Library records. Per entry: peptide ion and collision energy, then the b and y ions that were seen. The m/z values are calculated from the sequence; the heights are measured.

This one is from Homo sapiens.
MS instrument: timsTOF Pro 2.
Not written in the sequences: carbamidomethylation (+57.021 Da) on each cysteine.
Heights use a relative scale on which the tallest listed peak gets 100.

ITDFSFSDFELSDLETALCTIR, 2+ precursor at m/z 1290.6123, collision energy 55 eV
330.166[96] (b3)
389.251[64] (y3)
477.234[65] (b4)
564.266[90] (b5)
662.365[95] (y5)
913.394[85] (b8)
963.493[100] (y8)
1278.636[71] (y11)
1302.589[69] (b11)

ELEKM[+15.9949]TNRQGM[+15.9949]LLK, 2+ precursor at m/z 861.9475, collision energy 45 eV
260.197[92] (y2)
372.177[100] (b3)
500.271[65] (b4)
647.307[18] (b5)
705.396[63] (y6)
861.497[48] (y7)
862.398[39] (b7)
975.540[89] (y8)
1146.557[86] (b9)
1223.624[88] (y10)

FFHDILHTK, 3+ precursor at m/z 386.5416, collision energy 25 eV
295.144[9] (b2)
385.219[65] (y3)
432.203[72] (b3)
432.240[91] (y7(2+))
498.303[67] (y4)
505.775[100] (y8(2+))
547.230[94] (b4)
611.388[49] (y5)
660.314[75] (b5)
726.414[68] (y6)
773.398[34] (b6)

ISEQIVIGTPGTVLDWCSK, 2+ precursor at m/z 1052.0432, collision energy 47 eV
330.166[20] (b3)
394.175[26] (y3)
458.225[8] (b4)
571.309[69] (b5)
580.255[21] (y4)
670.377[100] (b6)
695.282[28] (y5)
783.461[34] (b7)
808.366[14] (y6)
840.483[11] (b8)
907.434[13] (y7)
941.530[36] (b9)
1008.482[18] (y8)
1065.503[4] (y9)
1095.604[13] (b11)
1162.556[78] (y10)
1196.652[13] (b12)
1263.604[8] (y11)
1295.721[14] (b13)
1320.625[44] (y12)
1433.709[10] (y13)
1523.832[8] (b15)
1532.778[10] (y14)

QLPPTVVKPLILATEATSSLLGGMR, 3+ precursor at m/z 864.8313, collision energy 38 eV
242.150[100] (b2)
420.202[97] (y4)
611.808[86] (y12(2+))
646.370[66] (y6)
820.435[66] (y8)
921.482[38] (y9)
992.519[41] (y10)
1030.604[81] (b20(2+))
1121.562[29] (y11)
1222.610[61] (y12)

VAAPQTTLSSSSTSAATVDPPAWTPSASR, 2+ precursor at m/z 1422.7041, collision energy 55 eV
517.273[90] (y5)
568.309[82] (b6)
669.357[40] (b7)
804.400[48] (y7)
972.490[83] (y9)
1069.542[62] (y10)
1130.569[63] (b12)
1184.569[49] (y11)
1384.686[100] (y13)
1460.723[73] (b16)
1660.839[36] (b18)